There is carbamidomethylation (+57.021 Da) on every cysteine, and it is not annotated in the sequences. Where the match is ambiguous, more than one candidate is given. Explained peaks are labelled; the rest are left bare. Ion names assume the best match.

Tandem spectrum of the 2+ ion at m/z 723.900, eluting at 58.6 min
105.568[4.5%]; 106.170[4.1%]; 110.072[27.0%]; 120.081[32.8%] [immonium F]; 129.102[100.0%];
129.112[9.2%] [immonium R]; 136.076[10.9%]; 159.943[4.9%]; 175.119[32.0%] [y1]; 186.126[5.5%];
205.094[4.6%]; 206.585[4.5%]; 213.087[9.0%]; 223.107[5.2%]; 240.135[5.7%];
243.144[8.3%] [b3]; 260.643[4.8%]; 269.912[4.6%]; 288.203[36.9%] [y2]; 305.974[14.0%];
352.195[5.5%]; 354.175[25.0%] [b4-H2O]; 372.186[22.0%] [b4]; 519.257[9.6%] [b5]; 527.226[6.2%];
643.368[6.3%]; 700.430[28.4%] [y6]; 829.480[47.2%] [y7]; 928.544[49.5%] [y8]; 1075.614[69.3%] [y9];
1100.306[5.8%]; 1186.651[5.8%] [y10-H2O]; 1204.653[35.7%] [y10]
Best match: GGKEFVEAVLELR 0.99
Modified residues: none; Theoretical neutral mass: 1445.7878 Da; Matched intensity: 64%; Bond coverage: 7 of 12; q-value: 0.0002; Protein's organism: Homo sapiens; Observed mass: 1445.785 Da

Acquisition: Species: Homo sapiens. Recorded for this sample: run type: fraction series; material: kidney cortex biopsy, pooled; fraction: gel slice 15. The digestion used trypsin. Mass spectrometer used: Q Exactive HF.